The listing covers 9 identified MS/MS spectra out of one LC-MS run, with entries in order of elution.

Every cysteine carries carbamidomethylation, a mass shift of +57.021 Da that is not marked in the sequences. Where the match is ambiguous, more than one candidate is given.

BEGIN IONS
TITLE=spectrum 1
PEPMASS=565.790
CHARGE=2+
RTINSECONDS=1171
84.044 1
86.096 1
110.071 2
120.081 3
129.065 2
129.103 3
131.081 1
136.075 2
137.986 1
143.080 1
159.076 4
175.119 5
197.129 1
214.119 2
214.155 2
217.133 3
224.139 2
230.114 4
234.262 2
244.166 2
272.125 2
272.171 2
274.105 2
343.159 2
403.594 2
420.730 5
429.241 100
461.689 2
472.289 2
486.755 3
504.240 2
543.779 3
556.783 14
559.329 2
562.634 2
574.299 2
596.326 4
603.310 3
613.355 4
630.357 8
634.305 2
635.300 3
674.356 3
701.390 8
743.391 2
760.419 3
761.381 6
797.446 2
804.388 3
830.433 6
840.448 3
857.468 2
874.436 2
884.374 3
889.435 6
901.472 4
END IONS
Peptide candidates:
- SAAAEAASPSIR	good, 90%
Protein's organism: Toxoplasma gondii | Residues the ladder does not order: S1-A2, P9-I11
Fragment annotation: immonium E-H2O 84.044, immonium L/I 86.096, a2 131.081, b2 159.076, y1 175.119, internal AAA 214.119, b3 230.114, internal AAE 272.125, internal AAAE 343.159, y4 472.289, y10^2 486.755, parent-H2O^2 556.783, y5 559.329, y6 630.357, y7 701.390, y8 830.433, y9 901.472
Probably co-isolated: TGDPFGGARPR (2+, m/z 565.79): y2 272.171, b3 274.105, y6 613.355, y7 760.419, y8 857.468

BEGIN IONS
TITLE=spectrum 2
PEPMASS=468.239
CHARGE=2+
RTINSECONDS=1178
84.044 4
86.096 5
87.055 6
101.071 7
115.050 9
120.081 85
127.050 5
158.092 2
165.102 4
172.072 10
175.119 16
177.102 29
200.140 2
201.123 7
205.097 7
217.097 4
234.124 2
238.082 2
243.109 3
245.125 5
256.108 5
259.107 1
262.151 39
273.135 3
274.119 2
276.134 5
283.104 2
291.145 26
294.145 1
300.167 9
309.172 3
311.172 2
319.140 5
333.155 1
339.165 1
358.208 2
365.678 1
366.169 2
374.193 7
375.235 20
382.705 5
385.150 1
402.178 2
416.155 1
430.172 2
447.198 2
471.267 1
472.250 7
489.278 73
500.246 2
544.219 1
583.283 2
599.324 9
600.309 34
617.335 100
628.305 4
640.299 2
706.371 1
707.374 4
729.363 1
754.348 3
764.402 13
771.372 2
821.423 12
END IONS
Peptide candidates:
- GGGFQNISR	firm, 99%
Protein's organism: Toxoplasma gondii | Residues the ladder does not order: none
Fragment annotation: immonium Q-NH3 84.044, immonium L/I 86.096, a2 87.055, immonium Q 101.071, b2 115.050, immonium F 120.081, y1-NH3 158.092, b3 172.072, y1 175.119, internal GF-CO 177.102, internal IS 201.123, internal GF 205.097, internal QN 243.109, y2-NH3 245.125, y2 262.151, internal FQ 276.134, a4 291.145, y5-H2O^2 300.167, y5^2 309.172, b4 319.140, internal GFQ 333.155, y3-NH3 358.208, y6-NH3^2 374.193, y3 375.235, y6^2 382.705, b5-NH3 430.172, b5 447.198, y4-H2O 471.267, y4-NH3 472.250, y4 489.278, b6-NH3 544.219, y5-H2O 599.324, y5-NH3 600.309, y5 617.335, y6 764.402, y7 821.423

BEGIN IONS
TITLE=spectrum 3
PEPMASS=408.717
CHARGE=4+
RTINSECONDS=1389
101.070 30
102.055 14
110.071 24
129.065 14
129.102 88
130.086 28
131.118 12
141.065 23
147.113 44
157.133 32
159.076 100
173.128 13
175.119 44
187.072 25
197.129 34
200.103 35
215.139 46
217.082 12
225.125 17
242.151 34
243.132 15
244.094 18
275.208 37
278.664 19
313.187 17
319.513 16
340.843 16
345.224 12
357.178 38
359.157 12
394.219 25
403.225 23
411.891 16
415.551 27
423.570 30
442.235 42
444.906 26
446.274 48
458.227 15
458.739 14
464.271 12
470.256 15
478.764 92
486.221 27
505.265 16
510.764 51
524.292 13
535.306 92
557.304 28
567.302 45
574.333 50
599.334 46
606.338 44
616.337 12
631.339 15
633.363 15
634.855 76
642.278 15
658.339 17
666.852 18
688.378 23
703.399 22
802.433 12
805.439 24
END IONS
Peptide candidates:
- LQDEVLETAKDDKK	firm, 99%
Protein's organism: Toxoplasma gondii | Residues the ladder does not order: L1-Q2, L6-E7, T8-A9
Fragment annotation: immonium Q 101.070, immonium E 102.055, y1-H2O 129.102, y1-NH3 130.086, y1 147.113, b2-NH3 225.125, b2 242.151, y2 275.208, b3 357.178, y7-H2O^2 394.219, y7^2 403.225, a4 458.227, y8-H2O^2 458.739, b4 486.221, y4 505.265, y9^2 524.292, y5-NH3 616.337, y5 633.363, y7 805.439

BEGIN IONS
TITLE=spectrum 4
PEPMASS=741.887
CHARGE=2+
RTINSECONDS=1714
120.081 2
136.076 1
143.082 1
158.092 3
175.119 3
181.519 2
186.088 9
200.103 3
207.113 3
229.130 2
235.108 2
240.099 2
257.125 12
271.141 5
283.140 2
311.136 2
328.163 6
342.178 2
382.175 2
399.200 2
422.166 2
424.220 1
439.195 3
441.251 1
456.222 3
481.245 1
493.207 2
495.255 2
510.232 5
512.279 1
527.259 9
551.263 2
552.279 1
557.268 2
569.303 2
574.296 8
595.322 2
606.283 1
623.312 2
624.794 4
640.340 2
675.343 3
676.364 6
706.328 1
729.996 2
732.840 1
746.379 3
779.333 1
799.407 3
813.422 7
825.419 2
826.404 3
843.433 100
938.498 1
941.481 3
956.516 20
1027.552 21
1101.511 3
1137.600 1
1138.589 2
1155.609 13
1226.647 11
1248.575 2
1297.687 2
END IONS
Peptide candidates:
- NAAAQALPATPQSSR	firm, 99%
Protein's organism: Toxoplasma gondii | Residues the ladder does not order: N1-A2, P11-S14
Fragment annotation: internal AA 143.082, a2 158.092, y1 175.119, b2 186.088, internal AQ 200.103, a3 229.130, b3-NH3 240.099, b3 257.125, internal AAQ 271.141, b4-NH3 311.136, b4 328.163, internal AAAQ 342.178, b5-NH3 439.195, b5 456.222, internal PATPQ 495.255, b6-NH3 510.232, b6 527.259, y5-NH3 557.268, y11-H2O^2 569.303, y5 574.296, b7-NH3 623.312, b7 640.340, y6 675.343, y7 746.379, y8-H2O 825.419, y8-NH3 826.404, y8 843.433, y9-H2O 938.498, y9 956.516, y10 1027.552, y11-H2O 1137.600, y11-NH3 1138.589, y11 1155.609, y12 1226.647, y13 1297.687

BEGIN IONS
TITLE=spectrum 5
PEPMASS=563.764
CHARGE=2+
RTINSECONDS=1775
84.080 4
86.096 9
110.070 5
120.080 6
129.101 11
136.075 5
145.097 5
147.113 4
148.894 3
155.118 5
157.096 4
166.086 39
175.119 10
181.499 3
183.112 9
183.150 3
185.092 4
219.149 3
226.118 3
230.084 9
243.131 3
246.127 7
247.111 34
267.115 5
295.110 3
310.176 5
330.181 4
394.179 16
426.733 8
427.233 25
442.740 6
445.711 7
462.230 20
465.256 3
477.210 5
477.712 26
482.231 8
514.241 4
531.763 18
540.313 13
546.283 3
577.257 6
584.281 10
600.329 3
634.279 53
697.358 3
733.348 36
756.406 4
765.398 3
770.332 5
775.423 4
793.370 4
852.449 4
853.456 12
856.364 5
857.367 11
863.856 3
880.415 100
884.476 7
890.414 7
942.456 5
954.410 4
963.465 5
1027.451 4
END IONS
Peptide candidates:
- VM(ox)FVGDSAER	firm, 99%
Protein's organism: Toxoplasma gondii | Residues the ladder does not order: S7-E9
Fragment annotation: immonium F 120.080, internal VG-CO 129.101, internal VG 157.096, y1 175.119, b2-CH4SO 183.112, b2 247.111, internal M(ox)F-CO 267.115, internal M(ox)F 295.110, b3-CH4SO 330.181, b3 394.179, y4 462.230, parent-CH4SO^2 531.763, y5 577.257, y6 634.279, y7 733.348, y8 880.415, y9 1027.451

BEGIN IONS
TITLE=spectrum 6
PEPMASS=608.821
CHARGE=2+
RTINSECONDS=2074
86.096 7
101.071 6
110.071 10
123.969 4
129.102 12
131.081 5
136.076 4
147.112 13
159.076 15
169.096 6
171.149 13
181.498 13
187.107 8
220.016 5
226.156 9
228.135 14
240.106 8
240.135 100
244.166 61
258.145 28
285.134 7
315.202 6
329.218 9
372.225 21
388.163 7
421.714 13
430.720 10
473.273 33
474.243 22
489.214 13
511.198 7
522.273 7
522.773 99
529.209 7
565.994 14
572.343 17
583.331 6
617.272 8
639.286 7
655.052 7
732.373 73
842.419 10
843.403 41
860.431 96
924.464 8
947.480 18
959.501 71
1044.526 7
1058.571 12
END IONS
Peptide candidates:
- ASVVQCVTGAPK	firm, 99%
Protein's organism: Toxoplasma gondii | Residues the ladder does not order: A1-S2
Fragment annotation: immonium Q 101.071, y1-H2O 129.102, a2 131.081, y1 147.112, b2 159.076, internal AP 169.096, internal SV 187.107, y2-H2O 226.156, internal VQ 228.135, b3-H2O 240.135, y2 244.166, b3 258.145, y3 315.202, y4 372.225, internal VQC 388.163, y8-H2O^2 421.714, y8^2 430.720, y5 473.273, internal QCVT 489.214, y6 572.343, y7 732.373, y8-H2O 842.419, y8-NH3 843.403, y8 860.431, y9 959.501, y10 1058.571

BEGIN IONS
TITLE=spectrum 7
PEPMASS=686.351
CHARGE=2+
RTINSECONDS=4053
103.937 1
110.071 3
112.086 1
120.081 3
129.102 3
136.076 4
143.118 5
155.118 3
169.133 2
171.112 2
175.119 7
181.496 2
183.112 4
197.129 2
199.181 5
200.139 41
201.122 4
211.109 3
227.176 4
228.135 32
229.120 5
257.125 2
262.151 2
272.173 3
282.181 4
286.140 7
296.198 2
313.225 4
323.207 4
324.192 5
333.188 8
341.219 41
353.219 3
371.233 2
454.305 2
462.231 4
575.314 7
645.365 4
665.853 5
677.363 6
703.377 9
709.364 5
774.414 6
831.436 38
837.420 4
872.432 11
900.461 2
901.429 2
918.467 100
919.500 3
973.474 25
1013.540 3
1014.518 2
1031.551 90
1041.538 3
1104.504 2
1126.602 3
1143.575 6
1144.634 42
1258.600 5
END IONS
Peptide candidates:
- LDGITYNGYSLR	good, 90%
Protein's organism: Toxoplasma gondii | Residues the ladder does not order: N7-L11
Fragment annotation: immonium R-NH3 112.086, immonium Y 136.076, y1 175.119, a2 201.122, b2-H2O 211.109, b2 229.120, b3 286.140, y6 709.364, y7 872.432, y8 973.474, y10 1143.575, y11 1258.600

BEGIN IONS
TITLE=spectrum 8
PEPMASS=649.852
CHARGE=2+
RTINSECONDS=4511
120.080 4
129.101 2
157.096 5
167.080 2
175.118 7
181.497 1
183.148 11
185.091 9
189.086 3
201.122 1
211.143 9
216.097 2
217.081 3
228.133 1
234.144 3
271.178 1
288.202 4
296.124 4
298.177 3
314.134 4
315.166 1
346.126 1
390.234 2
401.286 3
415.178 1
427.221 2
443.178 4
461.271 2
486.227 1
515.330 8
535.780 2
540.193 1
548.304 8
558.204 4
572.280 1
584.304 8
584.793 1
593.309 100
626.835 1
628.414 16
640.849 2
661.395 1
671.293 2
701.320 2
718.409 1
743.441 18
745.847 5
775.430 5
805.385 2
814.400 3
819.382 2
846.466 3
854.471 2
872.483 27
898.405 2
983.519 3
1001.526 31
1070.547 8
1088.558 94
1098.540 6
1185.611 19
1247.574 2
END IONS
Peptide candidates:
- LPSEEDLNLLR	firm, 99%
Protein's organism: Toxoplasma gondii | Residues the ladder does not order: none
Fragment annotation: internal PS-CO 157.096, internal PS-H2O 167.080, y1 175.118, a2 183.148, internal PS 185.091, internal SE-CO 189.086, b2 211.143, internal SE 217.081, internal LN 228.133, y2-NH3 271.178, y2 288.202, internal PSE-H2O 296.124, b3 298.177, internal PSE 314.134, internal SEE 346.126, y3 401.286, b4 427.221, internal PSEE 443.178, y4 515.330, y9-H2O^2 535.780, internal PSEED 558.204, y10-H2O^2 584.304, y10-NH3^2 584.793, y10^2 593.309, y5 628.414, parent-H2O^2 640.849, b6 671.293, y6 743.441, y7-H2O 854.471, y7 872.483, b8 898.405, y8-H2O 983.519, y8 1001.526, y9-H2O 1070.547, y9 1088.558, y10 1185.611

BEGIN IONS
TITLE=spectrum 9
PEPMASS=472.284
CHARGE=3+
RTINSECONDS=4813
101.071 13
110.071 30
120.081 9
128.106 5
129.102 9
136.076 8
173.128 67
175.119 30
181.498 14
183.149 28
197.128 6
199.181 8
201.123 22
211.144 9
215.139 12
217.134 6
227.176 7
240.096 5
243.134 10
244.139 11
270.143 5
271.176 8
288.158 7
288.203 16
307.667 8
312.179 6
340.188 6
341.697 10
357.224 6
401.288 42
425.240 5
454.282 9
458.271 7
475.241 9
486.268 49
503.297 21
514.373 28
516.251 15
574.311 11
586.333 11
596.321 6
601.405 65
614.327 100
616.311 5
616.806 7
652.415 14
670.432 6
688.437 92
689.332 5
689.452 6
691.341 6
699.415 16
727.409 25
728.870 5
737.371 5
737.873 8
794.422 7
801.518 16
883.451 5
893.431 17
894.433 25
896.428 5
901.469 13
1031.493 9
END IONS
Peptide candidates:
- SRLEQLSSLLLR	firm, 99%
Protein's organism: Toxoplasma gondii | Residues the ladder does not order: S1-R2
Fragment annotation: immonium Q 101.071, y1 175.119, internal LL-CO 199.181, internal LE-CO 215.139, internal LL 227.176, internal LE 243.134, b2 244.139, internal LSS-H2O 270.143, y2-NH3 271.176, internal LSS 288.158, y2 288.203, b5^2 307.667, b3 357.224, y3 401.288, a4 458.271, b4 486.268, y4 514.373, a5 586.333, b5-H2O 596.321, y5 601.405, b5 614.327, y6-H2O 670.432, y6 688.437, a6 699.415, b6 727.409, y7 801.518, b8 901.469
Probably co-isolated: TVPLEISLHGFDVYHR (4+, m/z 471.50): b2 201.123, y2 312.179, y3 475.241, y4 574.311, y5 689.332, y7 893.431

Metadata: Sample organism: Toxoplasma gondii ME49. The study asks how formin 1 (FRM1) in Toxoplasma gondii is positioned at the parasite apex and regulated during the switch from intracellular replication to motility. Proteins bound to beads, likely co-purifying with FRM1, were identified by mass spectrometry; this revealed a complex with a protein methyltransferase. Sample details: strain: ME49; extract: in-gel tryptic digest. The enzyme used for digestion was trypsin. For these measurements the instrument was Orbitrap Eclipse.